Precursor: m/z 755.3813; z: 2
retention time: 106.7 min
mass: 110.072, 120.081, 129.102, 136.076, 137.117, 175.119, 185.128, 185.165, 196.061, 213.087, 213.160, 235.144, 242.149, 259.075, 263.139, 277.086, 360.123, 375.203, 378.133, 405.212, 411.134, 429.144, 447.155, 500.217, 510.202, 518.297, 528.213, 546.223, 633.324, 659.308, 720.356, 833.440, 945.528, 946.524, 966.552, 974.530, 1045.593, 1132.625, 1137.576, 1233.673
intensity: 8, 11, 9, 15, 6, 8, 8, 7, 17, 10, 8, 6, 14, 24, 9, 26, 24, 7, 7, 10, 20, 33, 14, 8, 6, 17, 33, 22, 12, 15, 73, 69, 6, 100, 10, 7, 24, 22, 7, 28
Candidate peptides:
1) EM[Oxidation]TSVLISDLYGR[Label:13C(6)15N(4)] 0.99
Chemical formula: C58[13C]6H106N12[15N]4O23S | Theoretical neutral mass: 1508.7420 Da | Bond coverage: 11 of 12 | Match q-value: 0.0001 | Stretches of unproven order: E1-M2
Fragment annotation: 185.128 is y1, 242.149 is y2, 405.212 is y3, 518.297 is y4, 633.324 is y5, 720.356 is y6, 833.440 is y7, 946.524 is y8, 1045.593 is y9, 1132.625 is y10, 1233.673 is y11, 277.086 is b2, 378.133 is b3, 213.087 is b2-CH4SO, 259.075 is b2-H2O, 360.123 is b3-H2O, 447.155 is b4-H2O, 546.223 is b5-H2O, 659.308 is b6-H2O, 185.165 is internal-VL-CO, 213.160 is internal-VL, 136.076 is imm(Y)

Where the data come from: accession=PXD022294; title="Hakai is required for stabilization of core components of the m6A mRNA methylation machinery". The sample comes from Drosophila melanogaster. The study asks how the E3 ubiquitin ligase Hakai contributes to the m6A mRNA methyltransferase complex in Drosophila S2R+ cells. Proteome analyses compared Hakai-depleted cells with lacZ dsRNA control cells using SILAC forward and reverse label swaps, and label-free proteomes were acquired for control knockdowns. Sample conditions: strain: S2R+; material: cells; silac mix: Hakai knockdown (heavy) vs lacZ control knockdown (light), forward. The proteins underwent trypsin digestion. The instrument in this experiment was Q Exactive Plus; ions were fragmented by HCD.